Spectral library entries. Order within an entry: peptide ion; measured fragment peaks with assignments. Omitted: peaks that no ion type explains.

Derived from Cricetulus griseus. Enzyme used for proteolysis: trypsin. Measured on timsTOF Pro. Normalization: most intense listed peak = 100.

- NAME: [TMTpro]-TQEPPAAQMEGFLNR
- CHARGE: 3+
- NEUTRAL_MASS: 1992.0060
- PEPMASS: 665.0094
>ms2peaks
| 120.082 | 64 | [immonium F]
| 175.121 | 20 | [y1+]
| 378.269 | 6 | [a1+]
| 406.262 | 16 | [b1+]
| 465.244 | 5 | [PPAAQ internal]
| 534.319 | 36 | [b2+]
| 606.335 | 35 | [y5+]
| 635.367 | 26 | [a3+]
| 663.360 | 100 | [b3+]
| 735.379 | 24 | [y6+]
| 760.425 | 6 | [b4+]
| 857.457 | 7 | [b5+]
| 866.417 | 21 | [y7+]
| 928.502 | 6 | [b6+]
| 977.457 | 5 | [y8-NH3+]
| 999.541 | 4 | [b7+]
| 1065.521 | 9 | [y9+]
$$$$
How sure: firm, 99%